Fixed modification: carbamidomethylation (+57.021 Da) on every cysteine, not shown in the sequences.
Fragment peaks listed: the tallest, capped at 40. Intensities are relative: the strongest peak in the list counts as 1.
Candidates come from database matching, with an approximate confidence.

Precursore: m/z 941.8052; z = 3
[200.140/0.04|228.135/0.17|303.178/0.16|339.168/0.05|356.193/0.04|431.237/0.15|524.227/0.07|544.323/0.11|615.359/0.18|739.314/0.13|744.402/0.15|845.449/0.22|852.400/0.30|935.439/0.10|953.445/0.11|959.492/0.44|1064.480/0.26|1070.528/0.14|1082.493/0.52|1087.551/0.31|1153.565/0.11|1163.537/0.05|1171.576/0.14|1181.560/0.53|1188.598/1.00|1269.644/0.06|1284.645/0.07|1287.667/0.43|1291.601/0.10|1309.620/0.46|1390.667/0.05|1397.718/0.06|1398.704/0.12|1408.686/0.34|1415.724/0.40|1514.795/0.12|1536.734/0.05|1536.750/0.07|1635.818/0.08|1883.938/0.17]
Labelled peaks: 200.140: internal VQ-CO | 228.135: internal VQ | 303.178: y3 | 356.193: internal QVQ | 431.237: y4 | 524.227: b4 | 544.323: y5 | 615.359: y6 | 739.314: b6 | 744.402: y7 | 845.449: y8 | 852.400: b7 | 935.439: b8-H2O | 953.445: b8 | 959.492: y9 | 1064.480: b9-H2O | 1070.528: y10-NH3 | 1082.493: b9 | 1087.551: y10 | 1153.565: a10 | 1171.576: y11-NH3 | 1181.560: b10 | 1188.598: y11 | 1287.667: y12 | 1291.601: b11-H2O | 1309.620: b11 | 1390.667: b12-H2O | 1397.718: y13-H2O | 1398.704: y13-NH3 | 1408.686: b12 | 1415.724: y13 | 1514.795: y14 | 1536.750: b13 | 1635.818: b14
First choice: AWHESQITEVQVQVTQNTEALQGAR
Estimated probability: 0.99
Also possible: n/a
Calculated mass: 2822.3947 Da | Precursor error: -0.3 ppm | Order not shown by the fragments: A1-E4, S5-Q6, G23-R25

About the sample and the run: Sample origin: Danio rerio. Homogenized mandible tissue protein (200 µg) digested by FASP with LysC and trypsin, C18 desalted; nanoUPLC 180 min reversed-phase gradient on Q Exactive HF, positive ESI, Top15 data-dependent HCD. Conditions of this sample: material: regenerating mandible tissue. Proteins were proteolysed with trypsin. Note that the instrument was Q Exactive HF. Fragment m/z values are singly charged equivalents where a charge could be assigned, and as recorded otherwise.